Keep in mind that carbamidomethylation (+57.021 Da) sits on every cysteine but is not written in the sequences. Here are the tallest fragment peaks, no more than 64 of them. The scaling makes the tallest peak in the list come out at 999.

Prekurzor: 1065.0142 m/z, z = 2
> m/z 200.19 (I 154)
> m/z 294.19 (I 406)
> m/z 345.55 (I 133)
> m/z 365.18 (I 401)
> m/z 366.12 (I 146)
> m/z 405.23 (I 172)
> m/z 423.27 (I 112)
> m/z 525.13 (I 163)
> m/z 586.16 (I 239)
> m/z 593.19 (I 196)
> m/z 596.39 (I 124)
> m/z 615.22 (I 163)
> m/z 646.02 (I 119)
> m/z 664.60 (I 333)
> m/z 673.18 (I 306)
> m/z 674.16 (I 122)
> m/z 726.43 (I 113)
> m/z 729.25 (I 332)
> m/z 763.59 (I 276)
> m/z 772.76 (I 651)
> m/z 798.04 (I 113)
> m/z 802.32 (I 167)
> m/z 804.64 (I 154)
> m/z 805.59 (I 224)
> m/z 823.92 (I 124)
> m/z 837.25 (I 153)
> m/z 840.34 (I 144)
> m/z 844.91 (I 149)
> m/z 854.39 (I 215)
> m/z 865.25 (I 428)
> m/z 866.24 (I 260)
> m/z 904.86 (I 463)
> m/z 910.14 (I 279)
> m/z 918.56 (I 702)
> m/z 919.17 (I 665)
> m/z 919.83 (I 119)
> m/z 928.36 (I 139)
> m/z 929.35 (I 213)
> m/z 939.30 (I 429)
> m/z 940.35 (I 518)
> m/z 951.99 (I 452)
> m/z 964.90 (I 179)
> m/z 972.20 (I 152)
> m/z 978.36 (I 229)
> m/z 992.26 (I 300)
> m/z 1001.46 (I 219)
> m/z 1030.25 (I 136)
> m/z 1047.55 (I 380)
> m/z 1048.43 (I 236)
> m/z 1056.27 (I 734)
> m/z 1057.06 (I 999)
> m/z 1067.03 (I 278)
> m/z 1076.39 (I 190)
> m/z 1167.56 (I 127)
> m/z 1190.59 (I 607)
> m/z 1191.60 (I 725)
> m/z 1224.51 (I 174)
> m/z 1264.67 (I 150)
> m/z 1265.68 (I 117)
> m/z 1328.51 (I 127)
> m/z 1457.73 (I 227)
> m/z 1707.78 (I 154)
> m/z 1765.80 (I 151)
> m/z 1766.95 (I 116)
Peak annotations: y2 = 294.19 | y3 = 423.27 | y4 = 586.16 | y5 = 673.18 | y6 = 802.32 | y7 = 939.30 | y9 = 1167.56 | y10 = 1264.67 | b3 = 365.18 | b4 = 525.13 | b7 = 865.25 | b10 = 1190.59 | b11 2+ = 664.60 | b15 2+ = 918.56 | y3-H2O = 405.23 | a2 = 200.19 | a7 = 837.25 | prec-H2O 2+ = 1056.27 | y5 iso1 = 674.16 | b7 iso1 = 866.24 | y10 iso1 = 1265.68
Best hit: NLHCALRPLDHESYEFK
Chance of being right: 99%
Modifications: only the fixed ones | Elemental formula: C94H141N27O28S | Share of listed intensity explained: 36% | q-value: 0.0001 | Neutral mass: 2128.014 Da | Order taken from the database: N1-H3, A5-R7, L9-D10, F16-K17

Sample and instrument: Species in the dataset: Homo sapiens and Human coronavirus OC43. Proteolysis was carried out with trypsin. Mass spectrometer Orbitrap Fusion Lumos, fragmentation HCD. Fragments were measured at unit resolution, so match them within 0.5 m/z.